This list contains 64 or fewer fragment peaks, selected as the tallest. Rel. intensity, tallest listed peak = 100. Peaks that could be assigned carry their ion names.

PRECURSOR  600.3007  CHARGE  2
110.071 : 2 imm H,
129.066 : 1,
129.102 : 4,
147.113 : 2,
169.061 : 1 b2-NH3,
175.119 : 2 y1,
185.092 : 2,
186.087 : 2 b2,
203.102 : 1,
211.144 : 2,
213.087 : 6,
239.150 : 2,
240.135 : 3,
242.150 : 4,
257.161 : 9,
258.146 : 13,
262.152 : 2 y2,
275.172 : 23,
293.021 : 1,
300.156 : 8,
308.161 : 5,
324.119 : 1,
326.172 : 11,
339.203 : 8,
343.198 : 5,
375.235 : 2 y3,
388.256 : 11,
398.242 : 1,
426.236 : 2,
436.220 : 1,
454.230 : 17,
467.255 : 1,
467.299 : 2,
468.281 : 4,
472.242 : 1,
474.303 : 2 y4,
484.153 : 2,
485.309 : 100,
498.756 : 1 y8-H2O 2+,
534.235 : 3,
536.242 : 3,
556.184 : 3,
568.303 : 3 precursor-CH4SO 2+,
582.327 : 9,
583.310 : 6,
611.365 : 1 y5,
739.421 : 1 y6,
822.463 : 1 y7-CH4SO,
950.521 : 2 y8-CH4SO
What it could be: {"GQQM(+15.99)QHVISR": "high, 90%"}
Modifications: oxidation on M4
Elemental formula: C48H82N18O16S
Precursor error: -0.7 ppm
Explained intensity: 7%
Bonds covered: 7 of 9
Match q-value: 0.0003
Neutral mass: 1198.587 Da

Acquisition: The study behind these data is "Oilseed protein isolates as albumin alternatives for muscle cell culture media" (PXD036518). Sample conditions: organism: Brassica napus; material: rapeseed protein isolate; extract: alkaline extraction, acid precipitation, soluble at pH 7.2, ultrafiltration 3 kDa. Proteins were proteolysed with trypsin. Instrument: Orbitrap Exploris 480, HCD.